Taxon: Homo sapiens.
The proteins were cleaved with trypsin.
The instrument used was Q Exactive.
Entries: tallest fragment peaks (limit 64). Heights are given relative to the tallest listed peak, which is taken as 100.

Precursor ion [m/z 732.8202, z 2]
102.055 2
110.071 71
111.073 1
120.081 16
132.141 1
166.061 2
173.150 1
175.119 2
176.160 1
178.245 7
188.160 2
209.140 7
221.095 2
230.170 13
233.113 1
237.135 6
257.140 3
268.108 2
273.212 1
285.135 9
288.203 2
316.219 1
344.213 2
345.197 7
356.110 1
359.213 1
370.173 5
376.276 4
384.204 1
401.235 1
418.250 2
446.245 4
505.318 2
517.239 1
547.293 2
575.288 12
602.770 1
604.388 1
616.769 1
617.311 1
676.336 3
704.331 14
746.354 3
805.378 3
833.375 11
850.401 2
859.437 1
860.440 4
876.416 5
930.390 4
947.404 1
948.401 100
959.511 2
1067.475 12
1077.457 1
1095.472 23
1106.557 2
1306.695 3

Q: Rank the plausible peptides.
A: [TMT6plex]-DTEEEDFHVD (99%)

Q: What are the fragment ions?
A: 102.055 (imm. E), 110.071 (imm. H), 111.073 (imm. H M+1), 120.081 (imm. F), 209.140 (internal HV-CO), 230.170 (intact tag), 233.113 (y2), 237.135 (internal HV), 257.140 (internal FH-CO), 285.135 (internal FH), 345.197 (b1), 370.173 (y3), 384.204 (internal FHV), 418.250 (a2), 446.245 (b2), 517.239 (y4), 547.293 (a3), 575.288 (b3), 616.769 (b8²⁺), 676.336 (a4), 704.331 (b4), 805.378 (a5), 833.375 (b5), 930.390 (b6-H2O), 948.401 (b6), 1067.475 (a7), 1077.457 (b7-H2O), 1095.472 (b7)

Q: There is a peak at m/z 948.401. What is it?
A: m/z 948.401: b6, the first 6 residues (DTEEED), charge 1+.

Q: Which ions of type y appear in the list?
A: y2, y3 and y4.

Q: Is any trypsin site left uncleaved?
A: None present.